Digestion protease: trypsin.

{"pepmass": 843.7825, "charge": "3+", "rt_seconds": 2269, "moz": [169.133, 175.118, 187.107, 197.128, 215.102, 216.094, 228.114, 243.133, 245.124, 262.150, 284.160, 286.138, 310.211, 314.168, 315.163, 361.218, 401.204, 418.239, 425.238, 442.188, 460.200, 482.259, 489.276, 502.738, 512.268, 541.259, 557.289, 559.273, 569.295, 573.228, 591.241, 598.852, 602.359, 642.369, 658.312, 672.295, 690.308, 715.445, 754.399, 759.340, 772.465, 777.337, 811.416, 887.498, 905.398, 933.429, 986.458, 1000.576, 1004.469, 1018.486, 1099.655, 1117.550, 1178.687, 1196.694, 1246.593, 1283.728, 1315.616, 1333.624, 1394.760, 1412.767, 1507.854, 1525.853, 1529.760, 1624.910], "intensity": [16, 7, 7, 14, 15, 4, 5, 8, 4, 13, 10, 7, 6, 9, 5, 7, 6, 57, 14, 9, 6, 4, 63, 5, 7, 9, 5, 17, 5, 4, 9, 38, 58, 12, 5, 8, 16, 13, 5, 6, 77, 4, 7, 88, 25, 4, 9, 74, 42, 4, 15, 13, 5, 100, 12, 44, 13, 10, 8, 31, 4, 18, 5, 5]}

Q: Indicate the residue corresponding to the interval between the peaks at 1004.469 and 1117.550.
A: Spacing 113.081 -> leucine or isoleucine (L/I), residue mass 113.084.

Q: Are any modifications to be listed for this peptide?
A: No, nothing to report.

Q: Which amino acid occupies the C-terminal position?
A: It is arginine (R).

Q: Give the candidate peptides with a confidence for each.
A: VDVSSAMSQVLESPVLDGLLAGVSR (confidence 99%)

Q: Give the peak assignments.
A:
175.118 y1
262.150 y2
361.218 y3
418.239 y4
489.276 y5
602.359 y6
715.445 y7
772.465 y8
887.498 y9
1000.576 y10
1196.694 y12
598.852 y12++
1283.728 y13
642.369 y13++
1412.767 y14
1525.853 y15
1624.910 y16
215.102 b2
314.168 b3
401.204 b4
559.273 b6
690.308 b7
777.337 b8
905.398 b9
1004.469 b10
1117.550 b11
1246.593 b12
1333.624 b13
245.124 y2-NH3
1178.687 y12-H2O
1394.760 y14-H2O
1507.854 y15-H2O
541.259 b6-H2O
672.295 b7-H2O
986.458 b10-H2O
1315.616 b13-H2O
187.107 a2
169.133 internal PV-CO
197.128 internal PV
243.133 internal LE
284.160 internal SPV
286.138 internal LDG
310.211 internal PVL
315.163 internal SQV
425.238 internal PVLD
482.259 internal PVLDG

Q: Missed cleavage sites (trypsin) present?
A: No.

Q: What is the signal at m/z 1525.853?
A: Peak at m/z 1525.853, assigned y15: the last 15 residues (LESPVLDGLLAGVSR), charge 1+.

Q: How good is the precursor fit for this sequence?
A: The calculated value is m/z 843.7791, and the resulting error is +4.0 ppm.

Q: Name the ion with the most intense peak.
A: m/z 1196.694 is identified as y12, representing the last 12 residues (PVLDGLLAGVSR), charge 1+.